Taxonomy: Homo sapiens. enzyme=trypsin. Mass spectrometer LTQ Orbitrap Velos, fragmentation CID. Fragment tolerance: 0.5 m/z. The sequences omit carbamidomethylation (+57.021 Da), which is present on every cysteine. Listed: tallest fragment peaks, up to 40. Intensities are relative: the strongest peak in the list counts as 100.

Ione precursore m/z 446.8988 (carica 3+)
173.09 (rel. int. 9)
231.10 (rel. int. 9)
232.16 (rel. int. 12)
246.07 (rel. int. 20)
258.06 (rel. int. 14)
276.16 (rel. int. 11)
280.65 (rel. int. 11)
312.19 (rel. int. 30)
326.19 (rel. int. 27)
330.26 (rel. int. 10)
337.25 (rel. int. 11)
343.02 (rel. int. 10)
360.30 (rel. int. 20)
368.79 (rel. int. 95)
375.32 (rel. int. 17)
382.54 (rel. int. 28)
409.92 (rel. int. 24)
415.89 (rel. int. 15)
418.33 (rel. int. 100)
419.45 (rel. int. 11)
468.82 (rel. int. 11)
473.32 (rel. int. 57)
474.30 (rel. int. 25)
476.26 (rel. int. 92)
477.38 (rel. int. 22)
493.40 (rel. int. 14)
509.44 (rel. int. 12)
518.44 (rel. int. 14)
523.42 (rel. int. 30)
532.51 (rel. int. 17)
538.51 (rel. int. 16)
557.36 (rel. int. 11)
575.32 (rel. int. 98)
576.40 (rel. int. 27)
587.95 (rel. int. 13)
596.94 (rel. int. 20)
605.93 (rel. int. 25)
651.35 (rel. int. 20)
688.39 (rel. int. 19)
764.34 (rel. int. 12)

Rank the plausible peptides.
[-17.0265]-QNKHCLVTVEK, almost certain, 99%

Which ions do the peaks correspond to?
b4++ = 246.07, y2 = 276.16, a3 or b5++ = 326.19, y3 = 375.32, y4 = 476.26, y4 isotope = 477.38, y8++ = 493.40, b9-H2O++ = 523.42, b9++ = 532.51, y9++ or y5-H2O = 557.36, y5 = 575.32, y5 isotope = 576.40, b10-H2O++ = 587.95, b10++ = 596.94, b5 = 651.35, y6 = 688.39, b6 = 764.34

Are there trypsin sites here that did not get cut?
1 missed, following K3.